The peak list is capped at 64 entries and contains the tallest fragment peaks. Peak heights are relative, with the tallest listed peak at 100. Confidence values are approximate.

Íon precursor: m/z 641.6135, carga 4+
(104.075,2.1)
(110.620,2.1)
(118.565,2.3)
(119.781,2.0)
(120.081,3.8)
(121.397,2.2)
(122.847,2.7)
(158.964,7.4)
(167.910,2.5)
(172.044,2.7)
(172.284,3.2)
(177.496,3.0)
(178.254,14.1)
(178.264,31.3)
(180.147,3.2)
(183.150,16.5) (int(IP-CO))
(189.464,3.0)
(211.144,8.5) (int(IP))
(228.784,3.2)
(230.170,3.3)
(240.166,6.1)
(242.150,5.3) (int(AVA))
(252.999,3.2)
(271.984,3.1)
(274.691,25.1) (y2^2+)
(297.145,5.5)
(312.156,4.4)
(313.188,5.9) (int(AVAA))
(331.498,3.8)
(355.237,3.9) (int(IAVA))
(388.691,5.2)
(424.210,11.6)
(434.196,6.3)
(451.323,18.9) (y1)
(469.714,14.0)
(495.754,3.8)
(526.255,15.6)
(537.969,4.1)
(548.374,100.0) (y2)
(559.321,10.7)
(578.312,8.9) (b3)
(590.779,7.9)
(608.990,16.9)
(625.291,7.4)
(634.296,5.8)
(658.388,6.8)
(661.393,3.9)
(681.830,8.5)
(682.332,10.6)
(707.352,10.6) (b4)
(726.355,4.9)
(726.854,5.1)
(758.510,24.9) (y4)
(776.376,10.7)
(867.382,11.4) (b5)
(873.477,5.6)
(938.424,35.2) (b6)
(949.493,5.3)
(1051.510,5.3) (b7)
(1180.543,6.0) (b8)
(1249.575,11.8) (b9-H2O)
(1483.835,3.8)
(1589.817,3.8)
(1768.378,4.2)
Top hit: [TMTpro]-GTDEC[Carbamidomethyl]AIESIAVAAIPIPK[TMTpro] [99%]
Molecular formula: C101[13C]14H193N23[15N]4O35S
Intensity explained: 50%
Bonds covered: 9 of 18
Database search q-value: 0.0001
Protein's organism: Mus musculus

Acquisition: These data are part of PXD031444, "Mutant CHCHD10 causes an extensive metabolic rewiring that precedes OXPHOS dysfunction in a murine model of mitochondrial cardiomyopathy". The origin of the sample is Mus musculus. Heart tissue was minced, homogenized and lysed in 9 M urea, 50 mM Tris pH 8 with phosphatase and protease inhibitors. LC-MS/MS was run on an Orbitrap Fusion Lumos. The digesting enzyme was trypsin. Fragmentation by HCD; spectra measured on Orbitrap Fusion Lumos.